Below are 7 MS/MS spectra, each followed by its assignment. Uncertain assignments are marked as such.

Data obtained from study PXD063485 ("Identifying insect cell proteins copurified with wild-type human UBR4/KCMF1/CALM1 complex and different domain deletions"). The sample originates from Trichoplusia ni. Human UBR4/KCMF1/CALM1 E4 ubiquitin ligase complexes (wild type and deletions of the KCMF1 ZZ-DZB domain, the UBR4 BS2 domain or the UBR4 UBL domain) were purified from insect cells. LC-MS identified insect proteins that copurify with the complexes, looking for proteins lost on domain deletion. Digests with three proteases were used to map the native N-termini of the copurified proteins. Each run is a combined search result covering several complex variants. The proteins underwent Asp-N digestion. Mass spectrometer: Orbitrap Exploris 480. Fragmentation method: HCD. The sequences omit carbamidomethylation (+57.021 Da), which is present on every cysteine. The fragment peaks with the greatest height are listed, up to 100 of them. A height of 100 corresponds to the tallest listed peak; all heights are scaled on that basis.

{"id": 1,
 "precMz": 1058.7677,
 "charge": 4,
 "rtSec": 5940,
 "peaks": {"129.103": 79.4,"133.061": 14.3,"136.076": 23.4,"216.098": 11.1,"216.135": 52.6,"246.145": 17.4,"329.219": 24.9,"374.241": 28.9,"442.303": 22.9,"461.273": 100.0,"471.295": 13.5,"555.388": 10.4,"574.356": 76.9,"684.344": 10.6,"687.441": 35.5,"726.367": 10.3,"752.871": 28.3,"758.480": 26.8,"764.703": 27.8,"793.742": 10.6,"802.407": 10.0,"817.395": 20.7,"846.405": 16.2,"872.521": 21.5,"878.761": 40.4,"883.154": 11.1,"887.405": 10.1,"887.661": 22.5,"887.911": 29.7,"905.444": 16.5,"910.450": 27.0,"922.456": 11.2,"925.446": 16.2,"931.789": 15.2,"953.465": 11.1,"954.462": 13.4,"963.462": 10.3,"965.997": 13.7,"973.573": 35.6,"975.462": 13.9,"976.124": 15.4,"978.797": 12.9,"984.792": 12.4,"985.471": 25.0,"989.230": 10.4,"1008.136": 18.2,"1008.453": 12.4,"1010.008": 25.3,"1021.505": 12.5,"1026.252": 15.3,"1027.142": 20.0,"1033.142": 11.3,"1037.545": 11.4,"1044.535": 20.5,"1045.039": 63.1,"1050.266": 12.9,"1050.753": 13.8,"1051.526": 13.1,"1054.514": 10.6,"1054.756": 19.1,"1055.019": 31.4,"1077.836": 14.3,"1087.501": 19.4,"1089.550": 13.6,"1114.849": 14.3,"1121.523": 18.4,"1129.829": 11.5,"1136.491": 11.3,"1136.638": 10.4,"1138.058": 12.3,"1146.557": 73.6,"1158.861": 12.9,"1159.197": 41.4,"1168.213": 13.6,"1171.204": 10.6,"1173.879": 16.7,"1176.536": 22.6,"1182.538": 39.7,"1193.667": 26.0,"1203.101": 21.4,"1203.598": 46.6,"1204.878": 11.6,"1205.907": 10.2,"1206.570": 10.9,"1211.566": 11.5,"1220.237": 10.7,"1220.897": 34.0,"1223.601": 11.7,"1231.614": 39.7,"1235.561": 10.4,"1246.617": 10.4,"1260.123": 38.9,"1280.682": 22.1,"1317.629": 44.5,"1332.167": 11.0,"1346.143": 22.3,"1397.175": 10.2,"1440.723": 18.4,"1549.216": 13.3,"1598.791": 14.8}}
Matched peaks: 133.06 -> y1 | 246.15 -> y2 | 374.24 -> y3 | 461.27 -> y4 | 574.36 -> y5 | 687.44 -> y6 | 758.48 -> y7 | 872.52 -> y8 | 973.57 -> y9 | 1136.64 -> y10 | 1193.67 -> y11 | 1280.68 -> y12 | 1440.72 -> y13 | 1598.79 -> y15 | 684.34 -> b6 | 1136.49 -> b9 | 1235.56 -> b10 | 752.87 -> b12(2+) | 817.40 -> b13(2+) | 953.47 -> b16(2+) | 1010.01 -> b17(2+) | 726.37 -> b19(3+) | 1146.56 -> b20(2+) | 764.70 -> b20(3+) | 1203.10 -> b21(2+) | 802.41 -> b21(3+) | 1231.61 -> b22(2+) | 1260.12 -> b23(2+) | 1317.63 -> b24(2+) | 878.76 -> b24(3+) | 1346.14 -> b25(2+) | 984.79 -> b27(3+) | 1158.86 -> b32(3+) | 1182.54 -> b33(3+) | 1220.24 -> b34(3+) | 1051.53 -> b18-18(2+) | 1138.06 -> b20-17(2+) | 1054.51 -> parent-17(4+) | 216.10 -> int(TN) | 216.14 -> int(KS) | 329.22 -> int(KSL) | 442.30 -> int(IISK) | 136.08 -> imm Y | 1054.76 -> parent-17(4+) 13C | 1159.20 -> b32(3+) 13C | 1203.60 -> b21(2+) 13C
Candidates, best first:
- DRVQNACYEVLREGKSLTGDLGGN(deam)GTCSGYTNAIISKLN (more likely than not)
- DRVQNACYEVLREGKSLTGDLGGNGTCSGYTNAIISKLN at M+1 (less likely)

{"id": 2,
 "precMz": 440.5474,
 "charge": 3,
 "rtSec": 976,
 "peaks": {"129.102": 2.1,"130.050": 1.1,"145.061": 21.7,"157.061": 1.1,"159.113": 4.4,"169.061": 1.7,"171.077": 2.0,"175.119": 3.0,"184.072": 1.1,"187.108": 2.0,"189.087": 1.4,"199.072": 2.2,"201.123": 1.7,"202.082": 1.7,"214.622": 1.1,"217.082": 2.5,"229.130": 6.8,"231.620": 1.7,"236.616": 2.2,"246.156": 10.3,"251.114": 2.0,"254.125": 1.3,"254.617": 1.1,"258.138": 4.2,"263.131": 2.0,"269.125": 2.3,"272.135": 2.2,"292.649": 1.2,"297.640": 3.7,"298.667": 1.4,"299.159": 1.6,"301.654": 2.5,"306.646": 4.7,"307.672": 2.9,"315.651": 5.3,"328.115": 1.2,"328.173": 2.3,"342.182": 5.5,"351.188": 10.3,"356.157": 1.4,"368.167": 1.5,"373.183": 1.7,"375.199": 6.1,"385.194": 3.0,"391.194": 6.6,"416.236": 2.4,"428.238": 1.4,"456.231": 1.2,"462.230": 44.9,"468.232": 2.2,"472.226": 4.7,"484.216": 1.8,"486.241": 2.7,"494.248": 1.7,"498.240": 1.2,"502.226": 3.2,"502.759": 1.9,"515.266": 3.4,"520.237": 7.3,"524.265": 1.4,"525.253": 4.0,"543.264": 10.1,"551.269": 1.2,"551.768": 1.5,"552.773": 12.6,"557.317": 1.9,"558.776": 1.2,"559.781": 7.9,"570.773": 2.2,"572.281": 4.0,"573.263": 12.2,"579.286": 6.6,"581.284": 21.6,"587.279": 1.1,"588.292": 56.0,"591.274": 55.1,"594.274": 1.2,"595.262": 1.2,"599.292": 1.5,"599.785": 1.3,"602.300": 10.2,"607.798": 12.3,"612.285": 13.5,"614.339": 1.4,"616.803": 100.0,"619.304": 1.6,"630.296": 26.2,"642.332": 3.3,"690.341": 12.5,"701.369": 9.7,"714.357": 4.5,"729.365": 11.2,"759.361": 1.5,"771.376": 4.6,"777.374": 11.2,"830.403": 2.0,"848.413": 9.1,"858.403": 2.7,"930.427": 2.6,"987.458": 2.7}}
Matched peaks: 246.16 -> y2 | 375.20 -> y3 | 462.23 -> y4 | 231.62 -> y4(2+) | 591.27 -> y5 | 690.34 -> y6 | 777.37 -> y7 | 848.41 -> y8 | 502.76 -> y9(2+) | 559.78 -> y10(2+) | 588.29 -> y11(2+) | 616.80 -> y12(2+) | 145.06 -> b2 | 202.08 -> b3 | 472.23 -> b5 | 236.62 -> b5(2+) | 543.26 -> b6 | 272.14 -> b6(2+) | 630.30 -> b7 | 315.65 -> b7(2+) | 729.37 -> b8 | 858.40 -> b9 | 229.13 -> y2-17 | 573.26 -> y5-18 | 759.36 -> y7-18 | 830.40 -> y8-18 | 494.25 -> y9-17(2+) | 551.27 -> y10-17(2+) | 579.29 -> y11-18(2+) | 607.80 -> y12-18(2+) | 184.07 -> b3-18 | 525.25 -> b6-18 | 263.13 -> b6-18(2+) | 612.29 -> b7-18 | 306.65 -> b7-18(2+) | 515.27 -> a6 | 602.30 -> a7 | 701.37 -> a8 | 159.11 -> int(SV-28) | 187.11 -> int(SV) | 189.09 -> int(ES-28) | 199.07 -> int(ES-18) | 217.08 -> int(ES) | 328.17 -> int(GNR) | 373.18 -> int(SER) | 385.19 -> int(GGNR) | 502.23 -> int(ESER) | 551.77 -> y10-17(2+) 13C
Candidates, best first:
- SGGNRASVESERA (almost certain)

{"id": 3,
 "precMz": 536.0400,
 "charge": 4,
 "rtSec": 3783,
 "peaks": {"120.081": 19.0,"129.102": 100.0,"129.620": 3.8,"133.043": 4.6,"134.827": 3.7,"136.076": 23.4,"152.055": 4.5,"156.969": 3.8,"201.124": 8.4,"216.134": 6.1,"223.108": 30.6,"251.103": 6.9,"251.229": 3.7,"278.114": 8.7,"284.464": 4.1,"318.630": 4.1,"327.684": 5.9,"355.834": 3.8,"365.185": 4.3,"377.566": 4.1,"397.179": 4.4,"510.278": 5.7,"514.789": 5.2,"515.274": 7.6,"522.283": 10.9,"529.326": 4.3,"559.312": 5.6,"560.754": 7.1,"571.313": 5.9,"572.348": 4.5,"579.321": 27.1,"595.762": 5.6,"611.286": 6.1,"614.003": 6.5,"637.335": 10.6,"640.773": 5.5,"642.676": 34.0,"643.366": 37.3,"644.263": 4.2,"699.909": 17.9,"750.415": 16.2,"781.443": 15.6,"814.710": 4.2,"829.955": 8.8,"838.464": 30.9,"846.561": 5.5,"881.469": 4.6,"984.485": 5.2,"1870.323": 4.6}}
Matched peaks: 327.68 -> y4(2+) | 515.27 -> y7(2+) | 579.32 -> y8(2+) | 643.37 -> y9(2+) | 699.91 -> y10(2+) | 781.44 -> y11(2+) | 838.46 -> y12(2+) | 559.31 -> y12(3+) | 642.68 -> y14(3+) | 216.13 -> b2 | 637.34 -> y4-17 | 829.96 -> y12-17(2+) | 223.11 -> int(SY-28) | 251.10 -> int(SY) | 278.11 -> int(YN) | 120.08 -> imm F | 136.08 -> imm Y
Candidates, best first:
- SKSYNYIKKFVERHWR (almost certain)

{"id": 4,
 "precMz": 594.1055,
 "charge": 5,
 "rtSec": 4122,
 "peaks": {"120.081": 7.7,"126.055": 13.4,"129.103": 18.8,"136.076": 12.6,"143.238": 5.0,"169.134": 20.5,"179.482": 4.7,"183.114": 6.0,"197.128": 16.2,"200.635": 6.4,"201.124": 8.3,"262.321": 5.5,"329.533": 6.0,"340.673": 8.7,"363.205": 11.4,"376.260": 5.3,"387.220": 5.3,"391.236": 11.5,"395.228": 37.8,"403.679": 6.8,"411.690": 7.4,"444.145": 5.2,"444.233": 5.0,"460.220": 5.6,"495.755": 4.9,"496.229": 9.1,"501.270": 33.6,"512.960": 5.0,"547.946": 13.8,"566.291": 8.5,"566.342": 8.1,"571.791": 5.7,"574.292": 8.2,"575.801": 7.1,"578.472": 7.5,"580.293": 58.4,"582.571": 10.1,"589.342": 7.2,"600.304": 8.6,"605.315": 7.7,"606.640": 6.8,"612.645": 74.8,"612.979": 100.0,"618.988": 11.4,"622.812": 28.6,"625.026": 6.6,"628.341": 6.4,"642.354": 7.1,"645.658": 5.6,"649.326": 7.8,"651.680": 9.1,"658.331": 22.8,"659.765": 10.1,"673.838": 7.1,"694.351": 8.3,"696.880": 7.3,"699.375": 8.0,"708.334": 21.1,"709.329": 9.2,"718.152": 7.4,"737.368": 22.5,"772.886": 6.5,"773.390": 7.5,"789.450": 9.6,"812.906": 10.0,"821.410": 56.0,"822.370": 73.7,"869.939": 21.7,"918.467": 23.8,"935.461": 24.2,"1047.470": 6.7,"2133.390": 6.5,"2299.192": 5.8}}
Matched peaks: 789.45 -> y6 | 395.23 -> y6(2+) | 501.27 -> y8(2+) | 622.81 -> y10(2+) | 658.33 -> y11(2+) | 737.37 -> y13(2+) | 772.89 -> y14(2+) | 821.41 -> y15(2+) | 547.95 -> y15(3+) | 869.94 -> y16(2+) | 580.29 -> y16(3+) | 918.47 -> y17(2+) | 612.65 -> y17(3+) | 645.66 -> y18(3+) | 708.33 -> b6 | 822.37 -> b7 | 411.69 -> b7(2+) | 935.46 -> b8 | 566.29 -> b10(2+) | 444.23 -> y7-17(2+) | 649.33 -> y11-18(2+) | 812.91 -> y15-17(2+) | 169.13 -> int(PV-28) | 197.13 -> int(PV) | 363.21 -> int(PPPA) | 391.24 -> int(PVPP) | 612.98 -> y17(3+) 13C | 773.39 -> y14(2+) 13C
Candidates, best first:
- DVHQDLNIPVPPPASAANEPN(deam)AKRQRM (highly likely)

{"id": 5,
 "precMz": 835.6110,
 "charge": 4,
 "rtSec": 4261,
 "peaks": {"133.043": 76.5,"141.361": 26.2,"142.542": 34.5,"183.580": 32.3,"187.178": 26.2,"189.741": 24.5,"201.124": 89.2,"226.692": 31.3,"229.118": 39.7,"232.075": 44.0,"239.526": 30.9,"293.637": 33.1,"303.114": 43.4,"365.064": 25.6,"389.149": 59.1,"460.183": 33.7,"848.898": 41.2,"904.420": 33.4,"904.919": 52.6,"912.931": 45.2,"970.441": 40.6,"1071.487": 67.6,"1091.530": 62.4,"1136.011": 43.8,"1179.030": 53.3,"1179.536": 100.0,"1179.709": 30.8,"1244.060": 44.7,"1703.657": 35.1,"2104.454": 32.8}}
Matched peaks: 1091.53 -> y9 | 848.90 -> y14(2+) | 912.93 -> y15(2+) | 970.44 -> y16(2+) | 1071.49 -> y18(2+) | 1179.03 -> y21(2+) | 229.12 -> b2 | 389.15 -> b3 | 460.18 -> b4 | 904.42 -> y15-17(2+) | 201.12 -> a2 | 232.08 -> int(CA) | 303.11 -> int(CAA) | 133.04 -> imm C(cam) | 904.92 -> y15-17(2+) 13C | 1179.54 -> y21(2+) 13C
Candidates, best first:
- DLCAACYESGATTN(deam)QHTTEHPMQCILSRS (highly likely)

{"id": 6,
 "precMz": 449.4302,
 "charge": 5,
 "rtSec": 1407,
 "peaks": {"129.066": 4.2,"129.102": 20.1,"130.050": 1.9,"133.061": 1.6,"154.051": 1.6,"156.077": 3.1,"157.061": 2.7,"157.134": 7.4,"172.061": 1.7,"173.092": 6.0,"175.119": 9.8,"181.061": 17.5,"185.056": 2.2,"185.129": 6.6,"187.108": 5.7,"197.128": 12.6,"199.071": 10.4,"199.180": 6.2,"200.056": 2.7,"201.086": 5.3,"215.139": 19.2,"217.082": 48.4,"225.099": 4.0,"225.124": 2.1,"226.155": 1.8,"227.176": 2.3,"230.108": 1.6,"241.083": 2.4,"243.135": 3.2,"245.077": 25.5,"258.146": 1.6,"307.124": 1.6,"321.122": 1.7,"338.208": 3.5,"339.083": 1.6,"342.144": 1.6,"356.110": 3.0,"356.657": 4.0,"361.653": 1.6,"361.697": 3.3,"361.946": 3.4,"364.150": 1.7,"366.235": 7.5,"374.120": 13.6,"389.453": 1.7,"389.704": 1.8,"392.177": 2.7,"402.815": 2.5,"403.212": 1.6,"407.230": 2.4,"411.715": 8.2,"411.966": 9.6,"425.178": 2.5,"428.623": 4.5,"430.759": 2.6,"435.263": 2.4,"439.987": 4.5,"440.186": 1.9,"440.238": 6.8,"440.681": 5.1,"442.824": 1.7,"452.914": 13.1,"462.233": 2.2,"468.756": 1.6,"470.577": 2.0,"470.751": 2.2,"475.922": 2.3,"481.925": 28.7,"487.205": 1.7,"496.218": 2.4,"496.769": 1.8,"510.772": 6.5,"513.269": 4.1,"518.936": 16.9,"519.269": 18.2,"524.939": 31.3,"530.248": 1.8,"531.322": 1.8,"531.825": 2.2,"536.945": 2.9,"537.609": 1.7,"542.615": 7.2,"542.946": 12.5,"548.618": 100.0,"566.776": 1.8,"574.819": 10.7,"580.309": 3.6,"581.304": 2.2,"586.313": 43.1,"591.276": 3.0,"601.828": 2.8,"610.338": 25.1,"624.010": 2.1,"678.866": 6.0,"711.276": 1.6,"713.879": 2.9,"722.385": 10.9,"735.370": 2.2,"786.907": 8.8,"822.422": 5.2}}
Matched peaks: 175.12 -> y1 | 366.24 -> y6(2+) | 430.76 -> y7(2+) | 510.77 -> y8(2+) | 574.82 -> y9(2+) | 610.34 -> y10(2+) | 407.23 -> y10(3+) | 678.87 -> y11(2+) | 452.91 -> y11(3+) | 722.39 -> y12(2+) | 481.93 -> y12(3+) | 786.91 -> y13(2+) | 524.94 -> y13(3+) | 822.42 -> y14(2+) | 548.62 -> y14(3+) | 586.31 -> y15(3+) | 624.01 -> y16(3+) | 245.08 -> b2 | 374.12 -> b3 | 487.21 -> b4 | 601.83 -> y10-17(2+) | 356.11 -> b3-18 | 217.08 -> a2 | 157.13 -> int(LA-28) | 173.09 -> int(AE-28) | 185.13 -> int(LA) | 199.18 -> int(IL-28) | 201.09 -> int(AE) | 215.14 -> int(EI-28) | 225.10 -> int(SH) | 225.12 -> int(EI-18) | 227.18 -> int(IL) | 243.14 -> int(EI) | 425.18 -> int(AESH)
Candidates, best first:
- DEEILAESHAKCESKGRKR (almost certain)

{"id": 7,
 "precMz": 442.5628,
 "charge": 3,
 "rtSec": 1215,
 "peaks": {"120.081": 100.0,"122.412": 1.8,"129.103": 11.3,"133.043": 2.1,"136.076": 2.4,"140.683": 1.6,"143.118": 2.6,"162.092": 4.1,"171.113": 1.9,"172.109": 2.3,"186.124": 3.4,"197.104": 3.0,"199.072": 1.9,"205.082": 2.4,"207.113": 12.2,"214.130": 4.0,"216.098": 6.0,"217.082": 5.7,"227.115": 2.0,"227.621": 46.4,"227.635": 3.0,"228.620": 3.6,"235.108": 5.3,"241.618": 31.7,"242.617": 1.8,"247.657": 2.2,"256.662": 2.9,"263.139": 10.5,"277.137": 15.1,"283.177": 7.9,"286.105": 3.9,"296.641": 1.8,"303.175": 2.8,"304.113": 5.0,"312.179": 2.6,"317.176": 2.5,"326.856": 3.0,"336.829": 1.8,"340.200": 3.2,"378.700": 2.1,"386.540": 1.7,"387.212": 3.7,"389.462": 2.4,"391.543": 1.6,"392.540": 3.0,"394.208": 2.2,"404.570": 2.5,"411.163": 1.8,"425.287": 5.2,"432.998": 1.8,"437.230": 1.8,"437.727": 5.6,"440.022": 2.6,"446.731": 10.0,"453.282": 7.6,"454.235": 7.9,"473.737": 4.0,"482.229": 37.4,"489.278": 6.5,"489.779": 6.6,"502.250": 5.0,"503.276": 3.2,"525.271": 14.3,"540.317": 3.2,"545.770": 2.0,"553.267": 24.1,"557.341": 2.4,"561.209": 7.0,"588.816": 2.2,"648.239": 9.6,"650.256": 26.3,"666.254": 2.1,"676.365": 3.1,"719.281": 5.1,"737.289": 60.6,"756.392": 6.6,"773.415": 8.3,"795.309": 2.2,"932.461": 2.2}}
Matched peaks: 676.37 -> y7 | 773.42 -> y8 | 387.21 -> y8(2+) | 214.13 -> b2 | 482.23 -> b4 | 241.62 -> b4(2+) | 553.27 -> b5 | 277.14 -> b5(2+) | 446.73 -> b9(2+) | 503.28 -> b10(2+) | 216.10 -> y2-18 | 217.08 -> y2-17 | 304.11 -> y3-17 | 756.39 -> y8-17 | 378.70 -> y8-17(2+) | 197.10 -> b2-17 | 437.73 -> b9-18(2+) | 317.18 -> a3 | 454.24 -> a4 | 525.27 -> a5 | 283.18 -> int(PGK) | 340.20 -> int(PGKG) | 453.28 -> int(PGKGI) | 540.32 -> int(PGKGIS)
Candidates, best first:
- GRMHAPGKGISQS (highly likely)
- GRMHAPGKGLSQS (less likely)